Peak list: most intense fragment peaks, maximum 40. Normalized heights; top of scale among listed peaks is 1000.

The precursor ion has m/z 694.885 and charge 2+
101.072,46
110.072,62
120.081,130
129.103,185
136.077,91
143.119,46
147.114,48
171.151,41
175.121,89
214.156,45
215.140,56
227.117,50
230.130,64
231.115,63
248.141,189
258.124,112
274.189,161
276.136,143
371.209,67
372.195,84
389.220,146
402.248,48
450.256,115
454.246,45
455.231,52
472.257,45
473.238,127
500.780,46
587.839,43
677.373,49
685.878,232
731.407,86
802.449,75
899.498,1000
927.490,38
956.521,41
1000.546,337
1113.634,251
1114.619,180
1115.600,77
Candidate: QFLTPASIEAGVR (99%)
Formula: C62H101N17O19
Theoretical neutral mass: 1387.7460 Da
Backbone bonds with an ion: 8 of 12
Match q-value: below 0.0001
Source protein: Lytic murein transglycosylase (C3Y92_17250, A0A4P6HQA3)
Order not shown by the fragments: Q1-F2, S7-E9, A10-G11
Peak labels: 899.498 is y9, 1000.546 is y10, 1113.634 is y11, 685.878 is p-H2O++, 248.141 is a2, 274.189 is y2, 389.220 is b3, 276.136 is b2, 120.081 is imm F, 473.238 is b4-NH3, 450.256 is y9++, 258.124 is b2-H2O, 175.121 is y1, 731.407 is y7, 372.195 is b3-NH3, 802.449 is y8, 371.209 is b3-H2O, 215.140 is LT internal, 402.248 is y4, 500.780 is y10++, 101.072 is a1, 472.257 is b4-H2O

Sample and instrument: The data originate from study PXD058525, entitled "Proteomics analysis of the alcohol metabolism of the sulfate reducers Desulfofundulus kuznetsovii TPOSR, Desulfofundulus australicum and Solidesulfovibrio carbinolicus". Digestion was done with trypsin. Mass spectrometer: Orbitrap Exploris 480. Fragmentation method: HCD.